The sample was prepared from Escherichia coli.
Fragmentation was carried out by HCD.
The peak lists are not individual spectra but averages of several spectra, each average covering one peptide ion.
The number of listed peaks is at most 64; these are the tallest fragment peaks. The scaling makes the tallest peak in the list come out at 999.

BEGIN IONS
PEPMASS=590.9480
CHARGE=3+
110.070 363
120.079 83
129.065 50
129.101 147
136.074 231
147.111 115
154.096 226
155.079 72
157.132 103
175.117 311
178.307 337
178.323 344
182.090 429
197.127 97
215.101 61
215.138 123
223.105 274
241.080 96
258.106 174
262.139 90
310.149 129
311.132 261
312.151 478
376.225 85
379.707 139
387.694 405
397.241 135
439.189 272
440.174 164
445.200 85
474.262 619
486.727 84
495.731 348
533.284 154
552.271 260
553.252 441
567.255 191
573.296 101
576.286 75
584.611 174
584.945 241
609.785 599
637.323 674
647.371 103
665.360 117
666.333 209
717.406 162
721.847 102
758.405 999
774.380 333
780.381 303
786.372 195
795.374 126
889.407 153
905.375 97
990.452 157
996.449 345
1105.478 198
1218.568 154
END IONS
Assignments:
- 110.070: immonium H
- 136.074: immonium Y
- 155.079: a2
- 175.117: y1
- 258.106: int(QE)
- 311.132: b3
- 387.694: y6^2
- 440.174: b4
- 474.262: y4
- 486.727: y8-18^2
- 495.731: y8^2
- 553.252: b5
- 609.785: y10^2
- 637.323: y5
- 666.333: b6
- 721.847: y12-18^2
- 774.380: y6
- 889.407: y7
- 990.452: y8
- 1105.478: y9
- 1218.568: y10
Putative IDs: {"Q[Gln->pyro-Glu]AQEILDTDHYGLER": "firm, 99%"}
Molecular formula: C76H115N21O28
Share of listed intensity explained: 45%
Bonds covered: 10 of 14
Source protein: Lon protease (lon, P0A9M0)
Position in protein: 315-329